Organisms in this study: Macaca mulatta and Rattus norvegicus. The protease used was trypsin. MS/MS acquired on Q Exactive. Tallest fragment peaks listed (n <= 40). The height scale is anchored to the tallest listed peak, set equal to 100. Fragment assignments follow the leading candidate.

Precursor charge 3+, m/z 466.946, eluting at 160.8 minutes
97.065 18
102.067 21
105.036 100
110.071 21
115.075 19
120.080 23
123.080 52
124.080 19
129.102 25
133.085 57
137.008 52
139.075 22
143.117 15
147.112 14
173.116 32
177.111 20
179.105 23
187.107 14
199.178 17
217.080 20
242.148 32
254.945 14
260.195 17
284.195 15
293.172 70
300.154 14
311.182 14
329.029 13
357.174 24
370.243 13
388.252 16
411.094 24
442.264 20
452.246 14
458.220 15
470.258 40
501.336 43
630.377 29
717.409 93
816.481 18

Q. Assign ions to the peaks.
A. {"y(1)": 147.112, "y(2)": 260.195, "y(3)": 388.252, "y(4)": 501.336, "y(5)": 630.377, "y(6)": 717.409, "y(7)": 816.481, "b(3)": 300.154, "b(5)": 470.258, "y(1)-H2O": 129.102, "y(3)-H2O": 370.243, "b(5)-H2O": 452.246, "a(5)": 442.264, "LLG internal": 284.195, "SELQ internal": 458.220}

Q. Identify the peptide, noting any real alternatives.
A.
1. ADLLGIVSELQLK [0.98]